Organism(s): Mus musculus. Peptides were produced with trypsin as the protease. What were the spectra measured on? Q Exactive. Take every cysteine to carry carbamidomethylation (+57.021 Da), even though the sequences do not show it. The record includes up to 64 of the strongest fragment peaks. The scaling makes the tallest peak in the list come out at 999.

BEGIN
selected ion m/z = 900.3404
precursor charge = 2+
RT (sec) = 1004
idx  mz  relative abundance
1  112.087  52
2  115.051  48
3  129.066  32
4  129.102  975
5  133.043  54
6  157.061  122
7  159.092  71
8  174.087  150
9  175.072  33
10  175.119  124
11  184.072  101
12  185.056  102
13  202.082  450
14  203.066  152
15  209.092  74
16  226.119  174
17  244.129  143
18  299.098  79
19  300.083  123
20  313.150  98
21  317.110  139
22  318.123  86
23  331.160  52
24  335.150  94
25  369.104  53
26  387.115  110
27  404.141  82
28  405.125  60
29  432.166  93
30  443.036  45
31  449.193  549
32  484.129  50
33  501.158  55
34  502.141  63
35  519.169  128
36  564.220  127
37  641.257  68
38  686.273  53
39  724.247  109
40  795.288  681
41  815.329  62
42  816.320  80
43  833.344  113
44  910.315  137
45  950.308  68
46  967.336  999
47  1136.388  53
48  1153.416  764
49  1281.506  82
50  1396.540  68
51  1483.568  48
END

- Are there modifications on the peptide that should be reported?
  No modification to report.

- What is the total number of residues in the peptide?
  Peptide length = 15 residues.

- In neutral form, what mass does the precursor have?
  It is 1798.666 Da, since (m/z − 1.00728) × 2 gives that value.

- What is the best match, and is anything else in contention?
  NSDSDKWGDACDNCR
How sure: very high, 99%
Next best: none

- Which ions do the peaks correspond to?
  y_1 (175.119); y_2 (335.150); y_3 (449.193); y_4 (564.220); y_5 (724.247); y_6 (795.288); y_7 (910.315); y_8 (967.336); y_9 (1153.416); y_10 (1281.506); y_10^2+ (641.257); y_11 (1396.540); y_12 (1483.568); b_2 (202.082); b_3 (317.110); b_4 (404.141); b_5 (519.169); b_7 (833.344); y_2-NH3 (318.123); y_3-NH3 (432.166); y_8-NH3 (950.308); y_9-NH3 (1136.388); b_2-H2O (184.072); b_2-NH3 (185.056); b_3-H2O (299.098); b_3-NH3 (300.083); b_4-NH3 (387.115); b_5-H2O (501.158); b_5-NH3 (502.141); b_7-H2O (815.329); b_7-NH3 (816.320); a_2 (174.087); int(SD-CO) (175.072); int(SD) (203.066); int(DK) (244.129); int(SDK-H2O) (313.150); int(SDK) (331.160); int(SDSD) (405.125); imm(R-NH3) (112.087); imm(C(cam)) (133.043); imm(W) (159.092)

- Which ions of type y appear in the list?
  y1, y2, y3, y4, y5, y6, y7, y8, y9, y10, y11 and y12.

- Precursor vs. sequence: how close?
  The m/z calculates to 900.3390, so the error is +1.5 ppm.